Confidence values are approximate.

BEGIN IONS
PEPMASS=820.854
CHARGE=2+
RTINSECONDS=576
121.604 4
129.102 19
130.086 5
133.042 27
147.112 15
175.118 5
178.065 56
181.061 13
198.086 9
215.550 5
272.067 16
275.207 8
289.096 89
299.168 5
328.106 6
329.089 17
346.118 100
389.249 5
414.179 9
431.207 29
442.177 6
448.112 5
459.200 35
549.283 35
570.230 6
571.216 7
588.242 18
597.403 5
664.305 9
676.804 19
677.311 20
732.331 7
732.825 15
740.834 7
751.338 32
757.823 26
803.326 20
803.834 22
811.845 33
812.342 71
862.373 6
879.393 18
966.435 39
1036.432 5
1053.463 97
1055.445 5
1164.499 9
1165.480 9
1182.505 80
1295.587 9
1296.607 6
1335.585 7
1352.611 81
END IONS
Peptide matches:
1. C[Carbamidomethyl]QGLESSQSDC[Carbamidomethyl]NKK (0.99)
PTMs: carbamidomethylation on C1 and carbamidomethylation on C11; Elemental formula: C62H105N21O27S2; Matched intensity: 83%; Bonds covered: 13 of 13; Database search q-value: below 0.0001
Fragment annotation:
ion	m/z
y1-18	129.10
y1-17	130.09
a1	133.04
y1	147.11
b2-17	272.07
y2	275.21
b2	289.10
internal-QGL	299.17
b3-18	328.11
b3-17	329.09
b3	346.12
y3	389.25
a4	431.21
b4-17	442.18
b4	459.20
y4	549.28
b5-18	570.23
b5-17	571.22
b5	588.24
y5	664.31
y12^2	676.80
y12^2 13C	677.31
y13-17^2	732.33
y13^2	740.83
y6	751.34
parent-18^2	811.85
parent-17^2	812.34
y7-17	862.37
y7	879.39
y8	966.44
y9-17	1036.43
y9	1053.46
y10-18	1164.50
y10-17	1165.48
y10	1182.51
y11	1295.59
y12-17	1335.59
y12	1352.61

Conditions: Organism(s): Nasonia vitripennis. The peptides come from proteins digested with trypsin. Source instrument: Q Exactive HF.